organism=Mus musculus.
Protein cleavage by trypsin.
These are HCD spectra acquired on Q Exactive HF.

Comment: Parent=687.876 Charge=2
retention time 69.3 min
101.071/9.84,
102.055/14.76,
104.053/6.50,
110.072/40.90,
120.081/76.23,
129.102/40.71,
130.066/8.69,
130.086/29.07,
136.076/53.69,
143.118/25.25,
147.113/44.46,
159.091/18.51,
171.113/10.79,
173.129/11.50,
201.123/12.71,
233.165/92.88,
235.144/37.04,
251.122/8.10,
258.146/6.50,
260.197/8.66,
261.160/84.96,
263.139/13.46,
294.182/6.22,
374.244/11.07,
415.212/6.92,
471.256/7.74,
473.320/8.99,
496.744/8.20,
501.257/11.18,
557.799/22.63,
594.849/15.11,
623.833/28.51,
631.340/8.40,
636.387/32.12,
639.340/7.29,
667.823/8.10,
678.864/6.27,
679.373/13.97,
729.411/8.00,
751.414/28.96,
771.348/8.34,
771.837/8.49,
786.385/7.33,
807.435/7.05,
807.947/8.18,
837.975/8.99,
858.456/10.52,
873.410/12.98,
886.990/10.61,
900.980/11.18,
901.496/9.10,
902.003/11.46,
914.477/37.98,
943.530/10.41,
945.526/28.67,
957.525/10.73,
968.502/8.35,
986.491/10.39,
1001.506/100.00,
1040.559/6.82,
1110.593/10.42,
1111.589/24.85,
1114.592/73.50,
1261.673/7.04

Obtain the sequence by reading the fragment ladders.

The precursor is at m/z 687.876, its charge is 2+, and its neutral mass is 1373.737 Da.

With water plus a proton (19.018) as the starting point, the y ladder from the C-terminus reads:
y1 147.113: +128.095 = K
y(n) 473.320: +326.207 = an unassigned stretch
y(n) 636.387: +163.067 = Y
y(n) 751.414: +115.027 = D
y(n) 914.477: +163.063 = Y
y(n) 1001.506: +87.029 = S
y(n) 1114.592: +113.086 = L/I
y(n) 1261.673: +147.081 = F
Delta (MH+ - last y): 113.07 = L/I

b fragments, read from the N-terminus, starting with one proton (1.007):
b2 261.160: +260.153 = a gap that may be F + L/I (this step gives no order)
b3 374.244: +113.084 = L/I

Together the steps give LFLSYDY[326.207 Da]K, with each open stretch written as its mass. Read L as L or I.

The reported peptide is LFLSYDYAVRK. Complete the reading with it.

326.207: AVR, 326.207 by calculation
The whole peptide comes to 1373.734 Da, against 1373.737 measured.

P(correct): 0.99
Marked peaks: immonium F 120.081 | y1-H2O 129.102 | y1-NH3 130.086 | immonium Y 136.076 | int AV-CO 143.118 | y1 147.113 | int AV 171.113 | int LS-CO 173.129 | int LS 201.123 | a2 233.165 | b2 261.160 | b3 374.244 | y4 473.320 | y8^2 501.257 | y9^2 557.799 | y10^2 631.340 | y5 636.387 | parent-H2O^2 678.864 | y6 751.414 | y7 914.477 | y8 1001.506 | y9 1114.592 | y10 1261.673